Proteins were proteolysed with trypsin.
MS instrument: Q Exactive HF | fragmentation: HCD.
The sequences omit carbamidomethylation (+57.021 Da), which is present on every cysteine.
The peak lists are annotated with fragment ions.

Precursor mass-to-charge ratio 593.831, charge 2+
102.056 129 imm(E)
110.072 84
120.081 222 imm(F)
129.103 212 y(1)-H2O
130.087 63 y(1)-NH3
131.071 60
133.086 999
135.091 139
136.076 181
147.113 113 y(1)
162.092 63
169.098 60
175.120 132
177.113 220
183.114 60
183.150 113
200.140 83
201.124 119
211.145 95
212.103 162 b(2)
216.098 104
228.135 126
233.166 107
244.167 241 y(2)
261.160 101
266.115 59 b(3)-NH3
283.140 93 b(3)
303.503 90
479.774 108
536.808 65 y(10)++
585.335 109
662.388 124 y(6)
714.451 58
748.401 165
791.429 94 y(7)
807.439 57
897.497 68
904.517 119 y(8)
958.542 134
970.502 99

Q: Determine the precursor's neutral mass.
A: 1185.647 Da; that is (m/z − 1.00728) times 2.

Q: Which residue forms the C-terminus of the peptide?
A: K, lysine.

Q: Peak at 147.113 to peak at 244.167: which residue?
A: Subtraction gives 97.054, which matches the residue mass of proline (P) (97.053).

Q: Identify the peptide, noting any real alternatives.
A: {"NPALEGFTLPK": "99%"}

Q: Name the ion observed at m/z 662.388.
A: At m/z 662.388 the ion is y(6), which denotes the last 6 residues (GFTLPK), charge 1+.

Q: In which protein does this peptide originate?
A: Xylulose kinase (xylB, A0A3D9IQM7, Cohnella phaseoli), residues 126 to 136; it is shared, with other genes numbering 1.